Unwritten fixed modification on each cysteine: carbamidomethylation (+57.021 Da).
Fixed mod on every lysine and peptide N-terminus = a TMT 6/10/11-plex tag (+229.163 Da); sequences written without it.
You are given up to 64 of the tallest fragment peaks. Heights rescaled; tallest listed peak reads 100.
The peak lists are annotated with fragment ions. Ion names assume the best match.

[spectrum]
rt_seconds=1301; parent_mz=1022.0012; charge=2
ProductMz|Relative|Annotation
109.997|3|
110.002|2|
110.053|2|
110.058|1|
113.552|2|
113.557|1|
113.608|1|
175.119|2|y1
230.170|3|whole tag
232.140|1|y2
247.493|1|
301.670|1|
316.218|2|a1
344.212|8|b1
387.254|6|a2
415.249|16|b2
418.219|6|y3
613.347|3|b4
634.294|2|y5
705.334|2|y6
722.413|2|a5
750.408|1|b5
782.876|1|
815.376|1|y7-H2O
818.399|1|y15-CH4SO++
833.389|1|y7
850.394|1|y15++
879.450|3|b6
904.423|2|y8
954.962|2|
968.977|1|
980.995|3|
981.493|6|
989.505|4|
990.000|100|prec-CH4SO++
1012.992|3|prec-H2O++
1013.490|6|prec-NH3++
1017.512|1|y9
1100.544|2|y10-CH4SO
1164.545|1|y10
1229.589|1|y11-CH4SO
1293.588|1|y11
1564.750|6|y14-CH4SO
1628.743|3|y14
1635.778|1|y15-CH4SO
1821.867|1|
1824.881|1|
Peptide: NAPTHEM[Oxidation]LAQASEWGR, firm, 99%
Molecular formula: C84[13C]4H136N25[15N]O28S
Calculated mass: 2041.9843 Da
Mass error: +1.8 ppm
Backbone bonds with an ion: 13 of 15
Species: Oceanidesulfovibrio marinus
Precursor neutral mass: 2041.988 Da
Residues whose order the peaks leave open: P3-T4, S12-E13

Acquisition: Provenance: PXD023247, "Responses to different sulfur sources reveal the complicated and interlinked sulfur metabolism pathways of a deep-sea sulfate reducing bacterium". The sample was obtained from Oceanidesulfovibrio marinus. Recorded for this sample: run type: fraction series; strain: CS1; material: cells. Proteolysis was carried out with trypsin. The peptide ions were fragmented by HCD; the mass spectrometer was Q Exactive Plus.